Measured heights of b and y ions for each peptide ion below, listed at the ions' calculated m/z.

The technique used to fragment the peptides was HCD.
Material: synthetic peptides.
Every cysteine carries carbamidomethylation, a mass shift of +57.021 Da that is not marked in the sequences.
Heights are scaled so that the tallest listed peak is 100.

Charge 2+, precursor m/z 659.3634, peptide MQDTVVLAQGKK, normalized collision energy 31
{1186.68, 9} <y11>
{1058.62, 100} <y10>
{943.59, 37} <y9>
{842.55, 33} <y8>
{743.48, 74} <y7>
{674.32, 1} <b6>
{644.41, 42} <y6>
{593.84, 9} <y11^2>
{575.25, 7} <b5>
{531.32, 34} <y5>
{529.81, 2} <y10^2>
{476.18, 13} <b4>
{460.29, 12} <y4>
{375.13, 25} <b3>
{332.23, 16} <y3>
{275.21, 2} <y2>
{260.11, 45} <b2>
{147.11, 8} <y1>

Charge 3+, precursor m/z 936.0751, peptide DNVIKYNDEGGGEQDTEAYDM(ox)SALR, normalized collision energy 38
{1391.61, 2} <b13>
{1316.55, 2} <b24^2>
{1287.55, 5} <y11>
{1205.54, 3} <b11>
{1172.53, 4} <y10>
{1071.48, 9} <y9>
{962.46, 5} <b8>
{942.43, 19} <y8>
{871.40, 15} <y7>
{847.43, 3} <b7>
{733.39, 7} <b6>
{708.33, 15} <y6>
{593.31, 14} <y5>
{570.32, 2} <b5>
{446.27, 14} <y4>
{442.23, 10} <b4>
{359.24, 9} <y3>
{329.15, 57} <b3>
{288.20, 8} <y2>
{230.08, 100} <b2>
{175.12, 25} <y1>

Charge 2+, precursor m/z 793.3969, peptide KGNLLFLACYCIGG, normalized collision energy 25
{1340.65, 100} <b11>
{1180.62, 88} <b10>
{1017.55, 75} <b9>
{857.52, 90} <b8>
{786.49, 81} <b7>
{729.27, 17} <y6>
{670.83, 23} <b11^2>
{590.81, 19} <b10^2>
{569.24, 15} <y5>
{526.33, 47} <b5>
{509.28, 15} <b9^2>
{413.25, 20} <b4>
{406.18, 29} <y4>
{246.14, 31} <y3>

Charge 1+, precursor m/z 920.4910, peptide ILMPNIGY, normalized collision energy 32
{739.42, 1} <b7>
{694.32, 19} <y6>
{682.40, 10} <b6>
{569.31, 12} <b5>
{563.28, 100} <y5>
{466.23, 5} <y4>
{358.22, 4} <b3>
{352.19, 11} <y3>
{239.10, 4} <y2>
{227.18, 27} <b2>
{182.08, 3} <y1>

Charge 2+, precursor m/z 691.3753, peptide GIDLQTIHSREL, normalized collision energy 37
{1211.64, 27} <y10>
{1096.61, 21} <y9>
{983.53, 71} <y8>
{965.51, 12} <b9>
{855.47, 100} <y7>
{754.42, 48} <y6>
{741.41, 2} <b7>
{641.34, 89} <y5>
{628.33, 4} <b6>
{625.83, 2} <b11^2>
{606.32, 9} <y10^2>
{561.31, 1} <b10^2>
{548.81, 4} <y9^2>
{527.28, 2} <b5>
{504.28, 45} <y4>
{492.27, 4} <y8^2>
{483.26, 11} <b9^2>
{428.24, 4} <y7^2>
{417.25, 9} <y3>
{399.22, 10} <b4>
{377.71, 1} <y6^2>
{286.14, 100} <b3>
{171.11, 44} <b2>
{132.10, 2} <y1>

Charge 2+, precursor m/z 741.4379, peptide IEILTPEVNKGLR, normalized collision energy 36
{1368.78, 1} <y12>
{1239.74, 8} <y11>
{1126.66, 24} <y10>
{1013.57, 32} <y9>
{912.53, 100} <y8>
{895.51, 5} <b8>
{815.47, 4} <y7>
{686.43, 11} <y6>
{587.36, 5} <y5>
{570.35, 1} <b5>
{507.29, 6} <y9^2>
{473.32, 3} <y4>
{469.30, 1} <b4>
{456.77, 15} <y8^2>
{408.24, 1} <y7^2>
{356.22, 21} <b3>
{345.22, 3} <y3>
{288.20, 1} <y2>
{243.13, 67} <b2>
{175.12, 9} <y1>

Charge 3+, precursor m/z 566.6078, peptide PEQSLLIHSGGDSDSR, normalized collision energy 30
{1143.54, 3} <y11>
{1030.45, 10} <y10>
{917.37, 39} <y9>
{800.88, 36} <y15^2>
{781.45, 7} <b7>
{780.31, 71} <y8>
{736.36, 42} <y14^2>
{718.84, 17} <b14^2>
{693.28, 29} <y7>
{672.33, 29} <y13^2>
{668.36, 24} <b6>
{636.26, 5} <y6>
{628.82, 10} <y12^2>
{617.81, 6} <b12^2>
{572.27, 13} <y11^2>
{555.28, 12} <b5>
{531.78, 3} <b10^2>
{515.73, 11} <y10^2>
{503.27, 7} <b9^2>
{464.21, 13} <y4>
{459.76, 16} <b8^2>
{459.19, 33} <y9^2>
{442.19, 6} <b4>
{355.16, 26} <b3>
{262.15, 100} <y2>
{227.10, 54} <b2>
{175.12, 7} <y1>

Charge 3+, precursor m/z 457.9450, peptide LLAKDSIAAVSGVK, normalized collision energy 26
{812.49, 15} <b8>
{741.45, 27} <b7>
{631.38, 92} <y7>
{629.87, 53} <y13^2>
{628.37, 36} <b6>
{573.33, 100} <y12^2>
{560.34, 80} <y6>
{537.81, 32} <y11^2>
{489.30, 53} <y5>
{442.27, 13} <b9^2>
{390.23, 38} <y4>
{316.19, 14} <y7^2>
{303.20, 12} <y3>
{227.18, 42} <b2>
{147.11, 43} <y1>

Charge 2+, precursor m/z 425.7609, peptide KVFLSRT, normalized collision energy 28
{722.42, 46} <y6>
{623.35, 100} <y5>
{488.32, 1} <b4>
{476.28, 15} <y4>
{375.24, 9} <b3>
{366.23, 2} <b6^2>
{363.20, 7} <y3>
{276.17, 1} <y2>
{228.17, 8} <b2>
{120.07, 9} <y1>

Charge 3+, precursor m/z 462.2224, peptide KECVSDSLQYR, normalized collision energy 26
{919.42, 6} <b8>
{806.33, 32} <b7>
{781.38, 10} <y6>
{719.30, 18} <b6>
{666.36, 21} <y5>
{604.28, 6} <b5>
{579.32, 32} <y4>
{517.24, 15} <b4>
{466.24, 100} <y3>
{434.71, 5} <y7^2>
{418.18, 8} <b3>
{338.18, 27} <y2>
{302.64, 7} <b5^2>
{290.17, 5} <y4^2>
{233.62, 4} <y3^2>
{175.12, 8} <y1>

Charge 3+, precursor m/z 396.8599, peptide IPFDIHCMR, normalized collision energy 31
{978.43, 58} <y7>
{831.36, 86} <y6>
{716.33, 48} <y5>
{603.25, 100} <y4>
{538.24, 61} <y8^2>
{489.72, 98} <y7^2>
{473.24, 13} <b4>
{466.19, 88} <y3>
{416.18, 26} <y6^2>
{358.67, 50} <y5^2>
{306.16, 7} <y2>
{302.13, 67} <y4^2>
{211.14, 63} <b2>
{175.12, 51} <y1>

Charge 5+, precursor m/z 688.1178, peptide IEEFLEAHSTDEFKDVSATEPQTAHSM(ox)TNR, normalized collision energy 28
{1158.53, 26} <y10>
{1140.02, 4} <b20^2>
{989.46, 5} <b17^2>
{973.45, 6} <y26^3>
{945.94, 9} <b16^2>
{935.75, 9} <y25^3>
{933.42, 20} <y8>
{892.75, 6} <b24^3>
{892.74, 6} <y24^3>
{880.90, 27} <y16^2>
{869.07, 7} <b23^3>
{869.06, 7} <y23^3>
{832.37, 27} <y7>
{823.38, 26} <y15^2>
{823.37, 26} <y22^3>
{794.36, 9} <y21^3>
{774.85, 13} <b13^2>
{773.85, 43} <y14^2>
{761.34, 25} <y6>
{730.33, 24} <y13^2>
{694.81, 15} <y12^2>
{679.32, 16} <y18^3>
{644.29, 10} <y11^2>
{630.30, 12} <y17^3>
{624.28, 24} <y5>
{579.77, 100} <y10^2>
{531.24, 4} <y9^2>
{519.24, 7} <b4>
{467.21, 9} <y8^2>
{390.21, 13} <y3>
{386.85, 5} <y10^3>
{381.17, 8} <y6^2>
{372.18, 16} <b3>
{289.16, 3} <y2>
{243.13, 82} <b2>
{175.12, 11} <y1>